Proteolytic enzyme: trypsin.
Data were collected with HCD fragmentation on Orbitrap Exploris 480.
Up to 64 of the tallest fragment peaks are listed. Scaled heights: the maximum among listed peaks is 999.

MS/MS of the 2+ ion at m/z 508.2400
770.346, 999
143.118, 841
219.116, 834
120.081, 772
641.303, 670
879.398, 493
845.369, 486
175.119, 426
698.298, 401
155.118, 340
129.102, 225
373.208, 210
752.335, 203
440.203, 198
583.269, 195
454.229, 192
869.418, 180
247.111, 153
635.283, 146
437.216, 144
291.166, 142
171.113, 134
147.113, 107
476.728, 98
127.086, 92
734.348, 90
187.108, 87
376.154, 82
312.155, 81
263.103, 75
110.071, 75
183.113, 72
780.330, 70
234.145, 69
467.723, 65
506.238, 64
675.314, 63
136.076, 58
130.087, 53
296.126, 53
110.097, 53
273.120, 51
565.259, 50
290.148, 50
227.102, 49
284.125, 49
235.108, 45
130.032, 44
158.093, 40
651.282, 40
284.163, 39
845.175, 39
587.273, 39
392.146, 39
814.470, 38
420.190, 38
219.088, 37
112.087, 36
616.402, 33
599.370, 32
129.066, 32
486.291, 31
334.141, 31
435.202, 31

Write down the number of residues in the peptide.
9 amino acid residues.

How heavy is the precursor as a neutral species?
Neutral mass = 2 × (m/z − 1.00728) = 1014.465 Da.

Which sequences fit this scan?
GLFDEYGSK
How sure: 0.99

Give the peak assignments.
120.08 is imm. F | 129.10 is y1-H2O | 130.09 is y1-NH3 | 136.08 is imm. Y | 143.12 is a2 | 147.11 is y1 | 171.11 is b2 | 234.15 is y2 | 291.17 is y3 | 392.15 is internal FDE | 454.23 is y4 | 565.26 is y5-H2O | 583.27 is y5 | 698.30 is y6 | 845.37 is y7
Probable second peptide in the scan: M(ox)VEGFFDR, charge 2, m/z 508.73; its peaks: 175.12 is y1 | 247.11 is b2 | 290.15 is y2 | 376.15 is b3 | 437.22 is y3 | 641.30 is y5 | 770.35 is y6 | 869.42 is y7